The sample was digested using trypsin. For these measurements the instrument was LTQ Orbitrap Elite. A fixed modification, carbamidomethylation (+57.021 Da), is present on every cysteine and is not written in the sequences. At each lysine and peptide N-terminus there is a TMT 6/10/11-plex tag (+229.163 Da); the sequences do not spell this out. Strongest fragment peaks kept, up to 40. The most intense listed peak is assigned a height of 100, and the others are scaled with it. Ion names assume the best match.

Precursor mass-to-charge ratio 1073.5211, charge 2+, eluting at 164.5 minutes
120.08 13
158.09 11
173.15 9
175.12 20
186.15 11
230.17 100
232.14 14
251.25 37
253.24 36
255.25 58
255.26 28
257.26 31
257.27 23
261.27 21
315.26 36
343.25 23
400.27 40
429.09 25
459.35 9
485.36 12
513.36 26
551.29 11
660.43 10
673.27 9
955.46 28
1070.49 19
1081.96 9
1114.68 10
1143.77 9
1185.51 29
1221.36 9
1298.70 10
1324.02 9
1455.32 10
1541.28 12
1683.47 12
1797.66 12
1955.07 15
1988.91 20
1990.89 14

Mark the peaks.
175.12 (y1 +R) | 232.14 (y2 +G) | 551.29 (y5 +AFT) | 955.46 (y9) | 1070.49 (y10 +D) | 1185.51 (y11 +D) | 343.25 (b1 +I) | 400.27 (b2 +G) | 513.36 (b3 +I) | 660.43 (b4 +F) | 158.09 (y1-17) | 315.26 (a1) | 485.36 (a3) | 120.08 (immonium F) | 230.17 (cleaved tag)

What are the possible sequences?
IGIFGEDDDVSSMAFTGR
Certainty: very strong

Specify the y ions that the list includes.
y1, y2, y5, y9, y10 and y11.

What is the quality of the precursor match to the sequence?
That is an error of +1.2 ppm, since the calculated m/z is 1073.5198.

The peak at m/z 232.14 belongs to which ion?
What appears at m/z 232.14 is y2, namely the last 2 residues (GR), charge 1+.